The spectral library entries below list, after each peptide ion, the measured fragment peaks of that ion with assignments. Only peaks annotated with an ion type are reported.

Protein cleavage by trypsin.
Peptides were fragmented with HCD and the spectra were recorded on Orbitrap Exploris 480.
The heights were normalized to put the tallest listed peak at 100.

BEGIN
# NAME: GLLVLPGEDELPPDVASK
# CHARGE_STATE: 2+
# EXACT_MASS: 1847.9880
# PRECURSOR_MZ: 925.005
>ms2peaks
713.383 100 [y7]
1353.650 89 [y13]
284.197 83 [b3]
383.265 50 [b4]
677.327 17 [y13++]
355.269 16 [a4]
1466.739 14 [y14]
468.354 14 [a5]
641.279 10 [int(PGEDEL)]
496.348 10 [b5]
733.873 9 [y14++]
695.373 9 [y7-H2O]
129.102 8 [y1-H2O]
1256.599 8 [y12]
1070.533 7 [y10]
528.192 6 [int(PGEDE)]
147.113 6 [y1]
826.464 5 [y8]
171.113 5 [b2]
616.333 5 [y6]
155.081 4 [int(PG)]
143.118 4 [a2]
305.185 3 [y3]
227.175 3 [int(LL)]
END
Reliability: almost certain, 99%

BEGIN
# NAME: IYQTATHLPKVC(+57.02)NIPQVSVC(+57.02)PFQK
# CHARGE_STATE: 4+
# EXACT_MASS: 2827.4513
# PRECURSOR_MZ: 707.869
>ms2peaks
595.304 100 [y10++]
1189.599 48 [y10]
964.489 41 [y8]
200.139 41 [int(NI-CO)]
865.421 40 [y7]
226.118 38 [int(PQ)]
519.291 20 [y4]
679.321 18 [y5]
325.186 15 [int(NIP)]
586.790 12 [y10-NH3++]
1092.548 9 [y9]
228.134 8 [int(NI)]
778.390 8 [y6]
249.159 8 [a2]
198.123 6 [int(PQ-CO)]
136.075 6 [Y immonium]
1075.522 5 [y9-NH3]
537.772 5 [y9-H2O++]
671.316 4 [int(PQVSVC(+57.02))]
820.432 4 [b14++]
763.891 4 [b13++]
373.186 4 [int(PFQ)]
928.488 4 [b8]
147.112 4 [y1]
412.218 3 [int(PQVS)]
275.171 3 [y2]
277.154 3 [b2]
712.378 3 [int(PKVC(+57.02)NI)]
258.145 3 [y2-NH3]
932.991 2 [b16++]
129.102 2 [y1-H2O]
133.043 2 [C(cam) immonium]
662.294 2 [y5-NH3]
257.160 2 [y2-H2O]
405.212 2 [b3]
533.217 2 [int(C(+57.02)PFQ)]
130.086 2 [y1-NH3]
422.238 2 [y3]
511.287 2 [int(PQVSV)]
546.779 2 [y9++]
755.380 1 [b13-NH3++]
292.128 1 [int(YQ)]
1172.573 1 [y10-NH3]
815.402 1 [b7]
120.080 1 [F immonium]
586.300 1 [y10-H2O++]
651.844 1 [y11++]
405.159 1 [int(C(+57.02)PF)]
502.266 1 [y4-NH3]
661.312 1 [b6-NH3]
501.281 1 [y4-H2O]
END
Reliability: almost certain, 99%

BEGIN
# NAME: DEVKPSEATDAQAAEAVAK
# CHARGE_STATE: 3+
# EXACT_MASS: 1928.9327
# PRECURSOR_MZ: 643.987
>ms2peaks
659.371 100 [y7]
245.077 77 [b2]
129.102 69 [y1-H2O]
588.334 62 [y6]
217.082 57 [a2]
856.404 38 [b8]
218.150 36 [y2]
787.431 35 [y8]
770.404 29 [y8-NH3]
785.366 28 [b7]
1072.478 28 [b10]
272.124 20 [int(AAE)]
517.297 20 [y5]
388.255 18 [y4]
442.229 18 [int(KPSE)]
858.469 17 [y9]
147.113 17 [y1]
343.160 17 [int(AAEA)]
828.409 16 [a8]
344.144 16 [b3]
200.103 15 [int(AQ)]
601.245 15 [int(PSEATD)]
973.494 14 [y10]
317.218 13 [y3]
385.212 13 [y8-H2O++]
385.171 13 [int(PSEA)]
536.743 12 [b10++]
1143.515 12 [b11]
470.223 11 [b9-H2O++]
527.737 11 [b10-H2O++]
957.450 11 [b9]
187.071 11 [int(DA)]
159.076 10 [int(DA-CO)]
428.705 10 [b8++]
201.087 9 [int(EA)]
228.170 9 [int(VK)]
288.120 9 [int(SEA)]
939.438 9 [b9-H2O]
838.394 8 [b8-H2O]
371.192 7 [int(AEAV)]
314.134 6 [int(PSE)]
1074.535 6 [y11]
130.086 6 [y1-NH3]
479.229 6 [b9++]
656.325 6 [b6]
155.082 6 [int(AT-H2O)]
270.109 6 [int(SEA-H2O)]
200.139 6 [y2-H2O]
769.421 6 [y8-H2O]
173.092 5 [int(AT)]
671.809 5 [b13++]
563.260 5 [b11-H2O++]
767.357 4 [b7-H2O]
956.469 4 [y10-NH3]
899.452 4 [y18-NH3++]
572.265 4 [b11++]
300.155 4 [int(EAV)]
183.076 4 [int(EA-H2O)]
201.123 4 [y2-NH3]
143.082 4 [int(AA)]
486.218 4 [int(PSEAT)]
115.087 4 [int(AA-CO)]
315.130 3 [int(DAQ)]
END
Reliability: almost certain, 99%

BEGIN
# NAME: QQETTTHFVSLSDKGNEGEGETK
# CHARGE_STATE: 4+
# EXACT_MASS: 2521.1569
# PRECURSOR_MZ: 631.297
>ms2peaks
129.102 100 [y1-H2O]
240.098 94 [b2-NH3]
110.071 91 [H immonium]
725.835 88 [y14++]
920.393 79 [y9]
248.160 76 [y2]
626.792 59 [prec-H2O++++]
627.044 58 [prec-NH3++++]
775.370 58 [y15++]
120.081 58 [F immonium]
404.682 54 [b7-H2O++]
848.903 47 [y16++]
620.288 44 [y6]
625.777 44 [y12++]
478.216 41 [b8-H2O++]
147.112 39 [y1]
611.958 31 [y17+++]
239.113 29 [b2-H2O]
524.747 27 [y10++]
713.006 27 [y20+++]
173.128 25 [int(SL-CO)]
130.086 25 [y1-NH3]
1250.545 23 [y12]
434.224 22 [y4]
749.329 22 [y7]
682.318 22 [y13++]
679.323 20 [y19+++]
527.751 20 [b9-H2O++]
717.328 20 [y14-NH3++]
863.373 19 [y8]
645.640 18 [y18+++]
369.140 18 [b3-NH3]
756.020 17 [y21+++]
671.294 16 [b6-H2O]
1048.487 16 [y10]
244.129 15 [int(DK)]
917.434 15 [y17++]
201.123 14 [int(SL)]
808.357 13 [b7-H2O]
230.149 12 [y2-H2O]
809.348 11 [b7-NH3]
257.124 11 [b2]
187.071 11 [int(EG)]
582.262 11 [y11++]
1163.509 11 [y11]
956.406 11 [b8-NH3]
185.092 10 [int(TT-H2O)]
673.314 10 [y13-H2O++]
285.134 10 [int(HF)]
340.161 10 [int(TTH)]
203.102 9 [int(TT)]
729.337 9 [b13-H2O++ isotope]
728.836 8 [b13-H2O++]
571.266 8 [b10-H2O++]
487.227 8 [b8++]
766.861 8 [y15-NH3++]
731.322 7 [y7-H2O]
570.250 7 [b5-H2O]
573.754 7 [y11-NH3++]
1450.662 7 [y14]
766.364 7 [y15-H2O++]
413.688 7 [b7++]
839.899 6 [y16-H2O++]
END
Reliability: almost certain, 99%

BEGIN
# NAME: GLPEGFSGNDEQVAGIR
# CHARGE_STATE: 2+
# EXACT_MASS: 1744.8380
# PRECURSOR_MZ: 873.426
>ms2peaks
788.371 100 [y15++]
1145.551 65 [y11]
1349.641 54 [y13]
227.102 39 [int(PE)]
1058.519 37 [y10]
199.107 24 [int(PE-CO)]
284.123 23 [int(PEG)]
416.260 21 [y4]
1292.619 18 [y12]
772.429 17 [y7]
1478.683 15 [y14]
345.223 15 [y3]
779.865 14 [y15-NH3++]
143.117 14 [a2]
175.118 13 [y1]
887.456 13 [y8]
779.367 12 [y15-H2O++]
1001.498 10 [y9]
643.387 10 [y6]
431.191 9 [int(PEGF)]
1575.735 9 [y15]
515.329 9 [y5]
573.303 7 [a6]
518.223 5 [int(PEGFS)]
120.080 4 [F immonium]
426.233 4 [a5]
601.296 3 [b6]
171.112 3 [b2]
1128.531 3 [y11-NH3]
1460.671 3 [y14-H2O]
1332.618 3 [y13-NH3]
1127.541 3 [y11-H2O]
268.165 3 [b3]
454.229 2 [b5]
660.335 2 [a7]
288.202 2 [y2]
1331.626 2 [y13-H2O]
177.102 2 [int(GF-CO)]
675.325 2 [y13++]
739.846 2 [y14++]
1231.521 2 [b12]
292.129 2 [int(GFS)]
397.207 2 [b4]
1041.501 1 [y10-NH3]
205.097 1 [int(GF)]
754.420 1 [y7-H2O]
688.329 1 [b7]
984.470 1 [y9-NH3]
844.912 1 [y16++]
369.213 1 [a4]
187.071 1 [int(EG)]
575.244 1 [int(PEGFSG)]
1401.630 1 [b14]
646.811 1 [y12++]
666.319 1 [y13-H2O++]
END
Reliability: almost certain, 99%